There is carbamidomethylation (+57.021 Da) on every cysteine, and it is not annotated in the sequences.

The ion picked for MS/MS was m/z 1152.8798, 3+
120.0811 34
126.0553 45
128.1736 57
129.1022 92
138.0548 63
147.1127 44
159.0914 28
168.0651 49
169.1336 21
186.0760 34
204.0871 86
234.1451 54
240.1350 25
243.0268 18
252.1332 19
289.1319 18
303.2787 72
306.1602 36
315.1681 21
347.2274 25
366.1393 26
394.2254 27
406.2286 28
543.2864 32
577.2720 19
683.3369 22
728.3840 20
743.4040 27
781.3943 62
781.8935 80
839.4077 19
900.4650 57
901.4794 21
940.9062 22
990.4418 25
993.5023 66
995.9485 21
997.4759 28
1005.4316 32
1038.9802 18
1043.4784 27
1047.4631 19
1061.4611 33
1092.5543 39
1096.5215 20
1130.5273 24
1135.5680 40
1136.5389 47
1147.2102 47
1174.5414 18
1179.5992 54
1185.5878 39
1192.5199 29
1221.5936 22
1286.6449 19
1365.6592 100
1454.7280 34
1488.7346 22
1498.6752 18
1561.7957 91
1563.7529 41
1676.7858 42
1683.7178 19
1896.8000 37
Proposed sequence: WFKNGNELSDFQTNVDPVGESVSYSIHSTAK, probability 90%
Mods: none; Elemental formula: C153H226N40O52; Monoisotopic mass: 3455.6270 Da; Precursor mass error: -2.7 ppm; Share of listed intensity explained: 40%; Cleavages seen: 9 of 30; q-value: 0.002; Species: Homo sapiens; Observed mass: 3455.618 Da
Fragment ions: Imm-F 120.0811 | y1-H2O 129.1022 | y1 147.1127 | Imm-W 159.0914 | a2 306.1602 | int(TNV) 315.1681 | y4 406.2286 | y5 543.2864 | y13++ 683.3369 | y7 743.4040 | y15++ 781.3943 | y15++ M+1 781.8935 | y9 993.5023 | y10 1092.5543 | b20-H2O++ 1130.5273 | parent-NH3+++ 1147.2102 | b21-NH3++ 1174.5414 | y11 1179.5992 | y13 1365.6592 | y15 1561.7957

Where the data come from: The sample derives from Homo sapiens. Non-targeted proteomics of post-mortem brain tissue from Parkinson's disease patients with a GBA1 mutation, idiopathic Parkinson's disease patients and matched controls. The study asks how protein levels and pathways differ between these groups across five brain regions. The sample: material: brain tissue; clinical group: idiopathic Parkinson's disease. Proteins were cut into peptides with trypsin. Setup: Q Exactive HF, HCD.